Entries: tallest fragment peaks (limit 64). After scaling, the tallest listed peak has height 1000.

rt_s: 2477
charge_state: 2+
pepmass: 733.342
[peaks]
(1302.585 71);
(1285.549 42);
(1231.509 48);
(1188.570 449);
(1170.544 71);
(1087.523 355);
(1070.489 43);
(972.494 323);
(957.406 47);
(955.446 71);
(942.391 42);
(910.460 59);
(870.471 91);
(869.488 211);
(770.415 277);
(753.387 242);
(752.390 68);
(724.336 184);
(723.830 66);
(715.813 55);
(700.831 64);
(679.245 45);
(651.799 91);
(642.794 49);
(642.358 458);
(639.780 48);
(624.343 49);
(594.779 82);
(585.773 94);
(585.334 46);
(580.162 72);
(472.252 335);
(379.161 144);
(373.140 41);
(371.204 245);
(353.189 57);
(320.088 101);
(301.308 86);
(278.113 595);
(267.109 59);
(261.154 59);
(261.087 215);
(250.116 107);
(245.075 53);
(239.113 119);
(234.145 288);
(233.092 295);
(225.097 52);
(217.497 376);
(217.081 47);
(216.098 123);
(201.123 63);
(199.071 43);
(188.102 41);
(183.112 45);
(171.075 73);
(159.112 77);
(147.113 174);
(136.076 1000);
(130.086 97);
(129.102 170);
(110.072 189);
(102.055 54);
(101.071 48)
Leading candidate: YNTDCVQGLTHSK
Match confidence: 99%
PTMs: none
Chemical formula: C61H96N18O22S
Monoisotopic mass: 1464.6667 Da
Share of listed intensity explained: 72%
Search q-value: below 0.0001
Observed mass: 1464.669 Da
Labelled peaks:
| m/z | ion |
|---|---|
| 147.11 | y1 |
| 234.15 | y2 |
| 371.20 | y3 |
| 472.25 | y4 |
| 585.33 | y5 |
| 642.36 | y6 |
| 770.42 | y7 |
| 869.49 | y8 |
| 972.49 | y9 |
| 1087.52 | y10 |
| 1188.57 | y11 |
| 278.11 | b2 |
| 379.16 | b3 |
| 129.10 | y1-H2O |
| 130.09 | y1-NH3 |
| 353.19 | y3-H2O |
| 624.34 | y6-H2O |
| 753.39 | y7-NH3 |
| 1070.49 | y10-NH3 |
| 261.09 | b2-NH3 |
| 679.25 | b6-NH3 |
| 250.12 | a2 |
| 724.34 | precursor-H2O^2+ |
| 188.10 | NT-CO internal |
| 199.07 | TD-H2O internal |
| 216.10 | NT internal |
| 217.08 | TD internal |
| 225.10 | HS internal |
| 239.11 | TH internal |
| 101.07 | imm. Q |
| 110.07 | imm. H |
| 136.08 | imm. Y |

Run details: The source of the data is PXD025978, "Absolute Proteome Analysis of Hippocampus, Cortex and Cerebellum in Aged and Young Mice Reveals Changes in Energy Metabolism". Sampled organism(s): Mus musculus. Protease used: trypsin. Recorded with HCD fragmentation (instrument: Q Exactive HF).